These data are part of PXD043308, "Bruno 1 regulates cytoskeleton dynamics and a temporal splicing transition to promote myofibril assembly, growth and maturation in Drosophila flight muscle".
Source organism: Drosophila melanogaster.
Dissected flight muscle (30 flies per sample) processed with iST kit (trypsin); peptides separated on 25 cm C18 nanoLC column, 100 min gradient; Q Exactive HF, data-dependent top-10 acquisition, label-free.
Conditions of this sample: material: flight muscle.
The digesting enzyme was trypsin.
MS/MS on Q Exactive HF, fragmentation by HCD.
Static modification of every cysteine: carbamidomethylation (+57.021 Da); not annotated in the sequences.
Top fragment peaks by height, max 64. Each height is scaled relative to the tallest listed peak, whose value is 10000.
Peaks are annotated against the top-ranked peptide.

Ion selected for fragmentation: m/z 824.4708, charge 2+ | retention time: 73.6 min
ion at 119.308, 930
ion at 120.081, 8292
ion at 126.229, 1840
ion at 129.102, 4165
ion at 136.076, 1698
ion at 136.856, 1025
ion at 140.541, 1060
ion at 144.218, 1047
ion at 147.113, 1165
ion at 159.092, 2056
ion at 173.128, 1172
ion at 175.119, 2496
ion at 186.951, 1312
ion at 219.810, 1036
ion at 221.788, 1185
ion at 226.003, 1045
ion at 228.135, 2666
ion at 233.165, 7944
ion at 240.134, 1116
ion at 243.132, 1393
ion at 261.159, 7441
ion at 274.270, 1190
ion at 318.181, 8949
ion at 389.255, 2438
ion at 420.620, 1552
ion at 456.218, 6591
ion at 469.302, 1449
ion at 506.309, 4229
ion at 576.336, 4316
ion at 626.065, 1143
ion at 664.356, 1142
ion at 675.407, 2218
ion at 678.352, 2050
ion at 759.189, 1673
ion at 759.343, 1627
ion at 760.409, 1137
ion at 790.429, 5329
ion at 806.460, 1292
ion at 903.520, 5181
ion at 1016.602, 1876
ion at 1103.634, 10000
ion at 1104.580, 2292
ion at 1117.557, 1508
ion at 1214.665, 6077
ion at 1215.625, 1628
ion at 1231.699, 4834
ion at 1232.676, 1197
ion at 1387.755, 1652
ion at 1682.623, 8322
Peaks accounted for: 147.113 y1 +K, 576.336 y5, 675.407 y6 +V, 790.429 y7 +D, 903.520 y8 +L, 1016.602 y9 +L, 1103.634 y10 +S, 1231.699 y11 +Q, 1387.755 y13 +GV, 261.159 b2 +FL, 318.181 b3 +G, 129.102 y1-H2O, 1214.665 y11-NH3, 233.165 a2, 228.135 int. VQ, 120.081 immonium F
Peptide: FLGVQSLLDVSTLQK
Estimated probability: 99%
Mods: none
Precursor error: +1.7 ppm
Share of listed intensity explained: 57%
Cleavages seen: 10 of 14
Protein match: MIP25022p1 (St2, Q9VHH0)
Residues the ladder does not order: F1-L2, S11-Q14